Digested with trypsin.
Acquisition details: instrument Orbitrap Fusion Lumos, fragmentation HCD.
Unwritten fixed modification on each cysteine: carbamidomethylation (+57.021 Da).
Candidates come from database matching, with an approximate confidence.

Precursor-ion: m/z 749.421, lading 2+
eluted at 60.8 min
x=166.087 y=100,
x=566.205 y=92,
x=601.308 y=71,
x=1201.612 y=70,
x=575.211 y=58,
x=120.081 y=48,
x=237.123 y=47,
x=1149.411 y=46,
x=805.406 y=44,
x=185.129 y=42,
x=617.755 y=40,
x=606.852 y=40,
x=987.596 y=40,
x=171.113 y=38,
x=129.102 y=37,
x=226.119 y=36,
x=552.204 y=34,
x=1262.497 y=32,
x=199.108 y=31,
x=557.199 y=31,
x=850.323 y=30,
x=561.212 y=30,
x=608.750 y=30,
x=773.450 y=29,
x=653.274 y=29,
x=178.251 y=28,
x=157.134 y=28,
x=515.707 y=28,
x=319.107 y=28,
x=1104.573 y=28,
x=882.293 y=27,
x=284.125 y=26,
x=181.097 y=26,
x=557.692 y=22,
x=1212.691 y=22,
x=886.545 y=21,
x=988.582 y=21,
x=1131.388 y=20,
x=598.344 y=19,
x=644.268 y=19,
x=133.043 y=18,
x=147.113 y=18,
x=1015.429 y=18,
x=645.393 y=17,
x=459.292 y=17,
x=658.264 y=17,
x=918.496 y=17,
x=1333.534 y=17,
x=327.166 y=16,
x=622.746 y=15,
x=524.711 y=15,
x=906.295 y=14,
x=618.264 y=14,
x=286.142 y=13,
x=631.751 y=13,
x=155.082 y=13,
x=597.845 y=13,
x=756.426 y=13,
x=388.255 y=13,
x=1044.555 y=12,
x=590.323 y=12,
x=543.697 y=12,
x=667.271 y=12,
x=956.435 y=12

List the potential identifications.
{"VADPQTIQSVAGAIK": "very high"}

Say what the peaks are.
147.113 y1, 388.255 y4, 459.292 y5, 645.393 y7, 773.450 y8, 886.545 y9, 987.596 y10, 1212.691 y12, 606.852 y12 2+, 171.113 b2, 286.142 b3, 129.102 y1-H2O, 756.426 y8-NH3, 597.845 y12-H2O 2+, 598.344 y12-NH3 2+

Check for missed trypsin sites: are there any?
No missed cleavages.

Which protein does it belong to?
Cell division protein FtsX (Moth_0245, Q2RLV9), residues 130 to 144.

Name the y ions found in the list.
y1, y4, y5, y7, y8, y9, y10 and y12.